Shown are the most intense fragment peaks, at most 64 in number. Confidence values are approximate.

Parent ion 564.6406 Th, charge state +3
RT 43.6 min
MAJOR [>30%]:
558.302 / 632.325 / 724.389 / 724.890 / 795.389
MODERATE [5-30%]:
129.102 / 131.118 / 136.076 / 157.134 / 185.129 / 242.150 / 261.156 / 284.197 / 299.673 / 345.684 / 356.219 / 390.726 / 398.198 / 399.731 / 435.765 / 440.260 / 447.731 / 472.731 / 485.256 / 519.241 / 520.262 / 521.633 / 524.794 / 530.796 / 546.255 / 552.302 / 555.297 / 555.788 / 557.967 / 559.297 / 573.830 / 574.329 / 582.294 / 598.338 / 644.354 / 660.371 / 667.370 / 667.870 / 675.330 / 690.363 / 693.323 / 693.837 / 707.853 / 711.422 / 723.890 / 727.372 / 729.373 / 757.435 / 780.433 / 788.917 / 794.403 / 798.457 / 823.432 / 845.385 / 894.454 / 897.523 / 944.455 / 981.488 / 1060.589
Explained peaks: 129.10 -> y1-18, 136.08 -> imm. Y, 261.16 -> y2, 299.67 -> b5^2, 356.22 -> b6^2, 390.73 -> b7-18^2, 398.20 -> y6^2, 399.73 -> b7^2, 440.26 -> b8-18^2, 447.73 -> y7^2, 485.26 -> b4, 519.24 -> y4, 530.80 -> b9^2, 598.34 -> b5, 632.33 -> y5, 711.42 -> b6, 795.39 -> y6, 798.46 -> b7, 894.45 -> y7, 897.52 -> b8, 981.49 -> y8, 1060.59 -> b9
Leading candidate: KMPQLLSVYLEENK
How sure: 0.99
Modified residues: none
Molecular formula: C76H126N18O23S
Error: +2.1 ppm
Intensity explained: 39%
Bonds covered: 8 of 13
Observed mass: 1690.900 Da
Order not shown by the fragments: K1-Q4, N13-K14

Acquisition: Experimental condition: run type: standard. Dissociation method: HCD. Source: synthetic peptides.